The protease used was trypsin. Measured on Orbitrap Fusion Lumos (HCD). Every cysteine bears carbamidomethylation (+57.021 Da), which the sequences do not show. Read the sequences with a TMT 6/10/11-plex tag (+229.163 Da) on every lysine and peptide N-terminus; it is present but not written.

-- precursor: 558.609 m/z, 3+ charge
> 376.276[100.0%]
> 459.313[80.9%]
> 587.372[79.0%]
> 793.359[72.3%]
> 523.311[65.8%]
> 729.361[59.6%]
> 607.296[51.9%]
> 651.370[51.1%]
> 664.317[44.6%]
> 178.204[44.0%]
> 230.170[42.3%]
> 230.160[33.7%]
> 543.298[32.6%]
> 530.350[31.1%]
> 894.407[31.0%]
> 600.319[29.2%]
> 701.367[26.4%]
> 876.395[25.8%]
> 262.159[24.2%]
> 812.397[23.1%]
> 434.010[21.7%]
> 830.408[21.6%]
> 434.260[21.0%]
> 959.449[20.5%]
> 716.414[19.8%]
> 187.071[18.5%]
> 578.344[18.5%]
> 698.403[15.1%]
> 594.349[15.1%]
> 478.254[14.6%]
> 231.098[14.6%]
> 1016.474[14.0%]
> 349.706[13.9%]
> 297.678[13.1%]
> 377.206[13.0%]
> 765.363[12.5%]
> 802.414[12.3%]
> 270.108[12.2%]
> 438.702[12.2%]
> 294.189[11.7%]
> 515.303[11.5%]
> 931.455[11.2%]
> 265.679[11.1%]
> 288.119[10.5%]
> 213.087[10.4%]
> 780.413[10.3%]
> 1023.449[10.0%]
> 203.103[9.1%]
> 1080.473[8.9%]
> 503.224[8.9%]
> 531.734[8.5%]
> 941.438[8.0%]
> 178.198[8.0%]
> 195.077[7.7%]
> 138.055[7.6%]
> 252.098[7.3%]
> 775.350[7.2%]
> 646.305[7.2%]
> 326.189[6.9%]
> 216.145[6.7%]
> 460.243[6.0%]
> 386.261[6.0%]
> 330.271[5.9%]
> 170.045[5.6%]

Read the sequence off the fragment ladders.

Precursor m/z = 558.609, charge = 3+, neutral mass = 1672.805 Da.

y ladder (C-terminus first), start = water + proton (19.018):
y1 376.276: +357.258 = K(+229.16)
y2 523.311: +147.035 = M(+15.99)
y3 594.349: +71.038 = A
y4 651.370: +57.021 = G
y5 780.413: +129.043 = E
MH+ - last y ion: 893.40 = a stretch that the mass alone does not identify

b ions in order from the N-terminus, measured from a proton (1.007):
b1 377.206: +376.199 = M(+15.99) with the terminal +229.16
b2 478.254: +101.048 = T
b3 607.296: +129.042 = E
b4 664.317: +57.021 = G
b5 793.359: +129.042 = E
b6 894.407: +101.048 = T
b7 1023.449: +129.042 = E
b8 1080.473: +57.024 = G
End of the b ladder to MH+ - H2O: 575.33 = a stretch that the mass alone does not identify

The matched sequence, M[Oxidation]TEGETEGAM[Oxidation]K, has a theoretical mass of 1672.805 Da.

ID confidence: firm, 99%
Peak annotations: 230.160 is y2-CH4SO(2+), 230.170 is intact tag, 262.159 is y2(2+), 265.679 is y3-CH4SO(2+), 270.108 is internal TEG-H2O, 288.119 is internal TEG, 294.189 is y4-CH4SO(2+), 297.678 is y3(2+), 326.189 is y4(2+), 376.276 is y1, 377.206 is b1, 459.313 is y2-CH4SO, 460.243 is b2-H2O, 478.254 is b2, 523.311 is y2, 530.350 is y3-CH4SO, 543.298 is b3-CH4SO, 587.372 is y4-CH4SO, 594.349 is y3, 600.319 is b4-CH4SO, 607.296 is b3, 646.305 is b4-H2O, 651.370 is y4, 664.317 is b4, 716.414 is y5-CH4SO, 729.361 is b5-CH4SO, 765.363 is a5, 775.350 is b5-H2O, 780.413 is y5, 793.359 is b5, 830.408 is b6-CH4SO, 876.395 is b6-H2O, 894.407 is b6, 959.449 is b7-CH4SO, 1016.474 is b8-CH4SO, 1023.449 is b7, 1080.473 is b8